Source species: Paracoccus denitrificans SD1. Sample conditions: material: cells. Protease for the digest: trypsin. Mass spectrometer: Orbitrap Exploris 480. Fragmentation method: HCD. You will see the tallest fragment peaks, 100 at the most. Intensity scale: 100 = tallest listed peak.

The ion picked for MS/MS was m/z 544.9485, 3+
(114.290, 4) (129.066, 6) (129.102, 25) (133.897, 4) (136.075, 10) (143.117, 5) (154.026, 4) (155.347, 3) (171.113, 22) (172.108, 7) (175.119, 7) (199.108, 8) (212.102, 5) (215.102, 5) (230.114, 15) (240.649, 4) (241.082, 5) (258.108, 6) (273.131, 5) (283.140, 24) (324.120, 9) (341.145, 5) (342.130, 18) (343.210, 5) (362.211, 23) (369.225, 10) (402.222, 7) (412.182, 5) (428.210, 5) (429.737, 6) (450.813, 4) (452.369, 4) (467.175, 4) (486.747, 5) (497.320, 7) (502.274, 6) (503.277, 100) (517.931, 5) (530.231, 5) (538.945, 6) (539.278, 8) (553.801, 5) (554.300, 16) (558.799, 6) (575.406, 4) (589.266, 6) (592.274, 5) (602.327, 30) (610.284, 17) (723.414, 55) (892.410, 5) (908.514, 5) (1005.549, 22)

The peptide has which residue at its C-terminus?
R (arginine).

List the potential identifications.
QETAPTPGQPEKPPR [0.99]

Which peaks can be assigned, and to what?
y1 = 175.119, y3 = 369.225, y4 = 497.320, y6 = 723.414, y6++ = 362.211, y9 = 1005.549, y9++ = 503.277, y10++ = 553.801, y11++ = 602.327, b2 = 258.108, y4-NH3++ = 240.649, b2-NH3 = 241.082, b3-H2O = 341.145, b3-NH3 = 342.130, b4-H2O = 412.182, b6-H2O = 610.284, b9-H2O = 892.410, a2 = 230.114, precursor-H2O+++ = 538.945, precursor-NH3+++ = 539.278, int(PT-CO) = 171.113, int(PT) = 199.108, int(PGQ) = 283.140

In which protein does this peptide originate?
Aminopeptidase N (Pden_4053, A1B9C5), residues 454 to 468.